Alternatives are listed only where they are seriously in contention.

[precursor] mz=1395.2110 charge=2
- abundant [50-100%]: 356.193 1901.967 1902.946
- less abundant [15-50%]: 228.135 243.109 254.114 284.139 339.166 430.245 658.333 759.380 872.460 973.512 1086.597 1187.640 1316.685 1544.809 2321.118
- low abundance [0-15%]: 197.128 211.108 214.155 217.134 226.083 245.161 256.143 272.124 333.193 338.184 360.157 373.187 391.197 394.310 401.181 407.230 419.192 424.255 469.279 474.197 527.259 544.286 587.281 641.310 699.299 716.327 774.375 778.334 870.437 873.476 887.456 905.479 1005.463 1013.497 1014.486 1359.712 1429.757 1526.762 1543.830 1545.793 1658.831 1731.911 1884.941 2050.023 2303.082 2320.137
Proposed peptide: LNQLPSSFPFDNLETLTLTNNPWK
Confidence: 99%
Lower-ranked matches: n/a
Share of listed intensity explained: 75%
Cleavages seen: 18 of 23
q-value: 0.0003
Protein: Chondroadherin (Chad, O55226)
Location: 279-302
Fragment assignments: b2-NH3 at 211.108, b2 at 228.135, internal NQ at 243.109, internal PSS-H2O at 254.114, internal PW-CO at 256.143, internal PSS at 272.124, internal PW at 284.139, y2 at 333.193, b3-H2O at 338.184, b3-NH3 at 339.166, b3 at 356.193, internal PFD at 360.157, internal PSSF at 419.192, y3 at 430.245, b4 at 469.279, internal PFDN at 474.197, y4-NH3 at 527.259, y4 at 544.286, internal PFDNL at 587.281, y5-NH3 at 641.310, y5 at 658.333, internal PFDNLE at 716.327, y6 at 759.380, b8-NH3 at 870.437, y7 at 872.460, b8 at 887.456, y8 at 973.512, y9 at 1086.597, y10 at 1187.640, y11 at 1316.685, y12 at 1429.757, y13-NH3 at 1526.762, y13 at 1543.830, y14 at 1658.831, y16-H2O at 1884.941, y16 at 1902.946, y17 at 2050.023, y20 at 2321.118

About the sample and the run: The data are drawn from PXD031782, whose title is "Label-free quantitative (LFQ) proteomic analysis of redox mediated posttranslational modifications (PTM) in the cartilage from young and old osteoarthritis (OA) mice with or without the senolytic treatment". organism=Mus musculus. Recorded for this sample: strain: C57BL/6; material: knee joint cartilage; health: osteoarthritis (anterior cruciate ligament transection). Peptides were generated by digestion with trypsin. These spectra were measured on Q Exactive HF.